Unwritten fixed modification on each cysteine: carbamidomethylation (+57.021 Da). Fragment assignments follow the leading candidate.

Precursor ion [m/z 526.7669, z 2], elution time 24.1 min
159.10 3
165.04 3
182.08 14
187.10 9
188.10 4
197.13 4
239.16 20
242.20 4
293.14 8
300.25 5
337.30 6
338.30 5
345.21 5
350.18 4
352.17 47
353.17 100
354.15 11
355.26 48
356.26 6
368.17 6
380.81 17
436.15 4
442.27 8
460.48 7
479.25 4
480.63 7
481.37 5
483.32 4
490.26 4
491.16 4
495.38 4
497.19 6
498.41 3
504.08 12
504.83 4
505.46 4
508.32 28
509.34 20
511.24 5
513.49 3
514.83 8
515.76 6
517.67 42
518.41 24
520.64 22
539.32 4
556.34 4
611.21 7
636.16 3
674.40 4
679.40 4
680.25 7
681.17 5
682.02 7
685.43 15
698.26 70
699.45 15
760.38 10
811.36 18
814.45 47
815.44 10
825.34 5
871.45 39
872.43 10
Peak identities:
182.08	y1
239.16	y2
368.17	y3
497.19	y4
611.21	y5
698.26	y6
811.36	y7
242.20	b2
355.26	b3
442.27	b4
556.34	b5
685.43	b6
814.45	b7
871.45	b8
350.18	y3-H2O
479.25	y4-H2O
680.25	y6-H2O
337.30	b3-H2O
539.32	b5-NH3
517.67	p-H2O²⁺
356.26	b3+i
699.45	y6+i
815.44	b7+i
872.43	b8+i
Best match: KIISNEEGY (99%)
Molecular formula: C46H73N11O17 | Intensity explained: 48% | Bonds covered: 7 of 8 | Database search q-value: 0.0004 | Measured neutral mass: 1051.519 Da

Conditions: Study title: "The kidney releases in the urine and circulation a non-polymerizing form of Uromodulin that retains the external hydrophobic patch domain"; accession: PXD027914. Sample: Homo sapiens. Sample conditions: method: Orbitrap Fusion Lumos, chymotrypsin digest, CID. Proteins were proteolysed with chymotrypsin. Fragmentation by CID. Low-resolution MS/MS; allow 0.5 m/z on fragment masses.